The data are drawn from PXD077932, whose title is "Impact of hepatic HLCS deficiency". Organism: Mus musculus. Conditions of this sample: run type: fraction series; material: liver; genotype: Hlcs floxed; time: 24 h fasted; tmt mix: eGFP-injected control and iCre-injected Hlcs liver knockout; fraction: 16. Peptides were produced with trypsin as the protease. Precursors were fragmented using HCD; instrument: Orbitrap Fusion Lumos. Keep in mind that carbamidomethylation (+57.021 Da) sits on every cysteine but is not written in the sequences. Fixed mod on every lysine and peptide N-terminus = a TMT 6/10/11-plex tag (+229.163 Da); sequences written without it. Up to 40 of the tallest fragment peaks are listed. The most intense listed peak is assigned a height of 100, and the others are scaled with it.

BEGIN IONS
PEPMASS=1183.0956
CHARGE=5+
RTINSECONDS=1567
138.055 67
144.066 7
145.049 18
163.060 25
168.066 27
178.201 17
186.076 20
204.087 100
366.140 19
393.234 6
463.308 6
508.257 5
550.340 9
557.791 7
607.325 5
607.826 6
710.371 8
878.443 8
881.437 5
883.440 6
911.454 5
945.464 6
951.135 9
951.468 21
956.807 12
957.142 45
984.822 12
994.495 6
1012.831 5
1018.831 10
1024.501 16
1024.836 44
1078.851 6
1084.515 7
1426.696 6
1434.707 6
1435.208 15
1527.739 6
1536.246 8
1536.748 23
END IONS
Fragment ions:
204.087 → ox HexNAc
138.055 → ox HexNAc fragment
1024.836 → Y2 3+ M+1
168.066 → ox HexNAc-2H2O
1536.748 → Y2 2+ M+1
186.076 → ox HexNAc-H2O
366.140 → ox HexHexNAc
1024.501 → Y2 3+
956.807 → Y1 3+
550.340 → y3
710.371 → y4
1536.246 → Y2 2+
878.443 → b5
557.791 → b7 2+
144.066 → ox HexNAc fragment
463.308 → y2
393.234 → b1
607.826 → b8 2+ M+1
607.325 → b8 2+
508.257 → b6 2+
881.437 → y6
Candidate sequences: {"YPHNHHVVNNTLEGNCSSK plus an N-glycan near 3244 Da; its composition is open, taking the precursor as the M+2 isotope peak": "90%"}
Observed mass: 5910.442 Da